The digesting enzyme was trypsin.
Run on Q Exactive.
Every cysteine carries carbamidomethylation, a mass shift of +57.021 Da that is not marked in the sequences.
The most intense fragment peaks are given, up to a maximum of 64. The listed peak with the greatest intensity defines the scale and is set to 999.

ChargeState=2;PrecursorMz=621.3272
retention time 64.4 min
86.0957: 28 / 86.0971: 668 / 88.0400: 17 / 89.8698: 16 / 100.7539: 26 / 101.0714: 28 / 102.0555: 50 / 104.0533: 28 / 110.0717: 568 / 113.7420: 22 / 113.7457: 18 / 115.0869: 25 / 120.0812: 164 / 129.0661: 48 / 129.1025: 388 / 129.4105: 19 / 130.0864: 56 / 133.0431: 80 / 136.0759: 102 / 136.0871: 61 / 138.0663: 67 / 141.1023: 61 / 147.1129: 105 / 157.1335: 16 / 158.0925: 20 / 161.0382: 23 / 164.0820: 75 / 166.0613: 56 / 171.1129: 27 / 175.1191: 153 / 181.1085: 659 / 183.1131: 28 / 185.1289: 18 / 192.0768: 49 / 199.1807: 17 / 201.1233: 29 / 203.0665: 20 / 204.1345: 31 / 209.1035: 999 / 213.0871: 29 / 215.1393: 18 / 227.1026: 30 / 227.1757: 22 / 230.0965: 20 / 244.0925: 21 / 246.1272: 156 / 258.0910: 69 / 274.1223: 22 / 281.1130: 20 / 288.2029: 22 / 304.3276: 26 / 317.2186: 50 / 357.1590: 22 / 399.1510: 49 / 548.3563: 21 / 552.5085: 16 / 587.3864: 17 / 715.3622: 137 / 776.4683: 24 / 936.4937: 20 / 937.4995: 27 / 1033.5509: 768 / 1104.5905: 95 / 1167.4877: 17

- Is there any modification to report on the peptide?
  No, nothing to report.

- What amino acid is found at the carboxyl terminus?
  Residue: arginine (R).

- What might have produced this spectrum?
  * HAPCVEFLIR	0.99

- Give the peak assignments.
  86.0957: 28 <none> / 86.0971: 668 <Imm-L/I> / 88.0400: 17 <none> / 89.8698: 16 <none> / 100.7539: 26 <none> / 101.0714: 28 <none> / 102.0555: 50 <Imm-E> / 104.0533: 28 <none> / 110.0717: 568 <Imm-H> / 113.7420: 22 <none> / 113.7457: 18 <none> / 115.0869: 25 <none> / 120.0812: 164 <Imm-F> / 129.0661: 48 <none> / 129.1025: 388 <none> / 129.4105: 19 <none> / 130.0864: 56 <none> / 133.0431: 80 <Imm-C(cam)> / 136.0759: 102 <none> / 136.0871: 61 <none> / 138.0663: 67 <none> / 141.1023: 61 <none> / 147.1129: 105 <none> / 157.1335: 16 <none> / 158.0925: 20 <y1-NH3> / 161.0382: 23 <none> / 164.0820: 75 <none> / 166.0613: 56 <none> / 171.1129: 27 <none> / 175.1191: 153 <y1> / 181.1085: 659 <a2> / 183.1131: 28 <none> / 185.1289: 18 <none> / 192.0768: 49 <none> / 199.1807: 17 <int. LI-CO> / 201.1233: 29 <none> / 203.0665: 20 <none> / 204.1345: 31 <none> / 209.1035: 999 <b2> / 213.0871: 29 <none> / 215.1393: 18 <none> / 227.1026: 30 <none> / 227.1757: 22 <int. LI> / 230.0965: 20 <int. PC-CO> / 244.0925: 21 <none> / 246.1272: 156 <none> / 258.0910: 69 <int. PC> / 274.1223: 22 <none> / 281.1130: 20 <none> / 288.2029: 22 <y2> / 304.3276: 26 <none> / 317.2186: 50 <none> / 357.1590: 22 <int. PCV> / 399.1510: 49 <none> / 548.3563: 21 <y4> / 552.5085: 16 <none> / 587.3864: 17 <none> / 715.3622: 137 <none> / 776.4683: 24 <y6> / 936.4937: 20 <y7> / 937.4995: 27 <none> / 1033.5509: 768 <y8> / 1104.5905: 95 <y9> / 1167.4877: 17 <none>

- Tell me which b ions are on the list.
  b2.

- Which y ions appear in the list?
  y1, y2, y4, y6, y7, y8 and y9.

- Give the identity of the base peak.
  Peak m/z 209.1035 -> b2: the first 2 residues (HA), charge 1+.

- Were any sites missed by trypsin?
  No site was missed.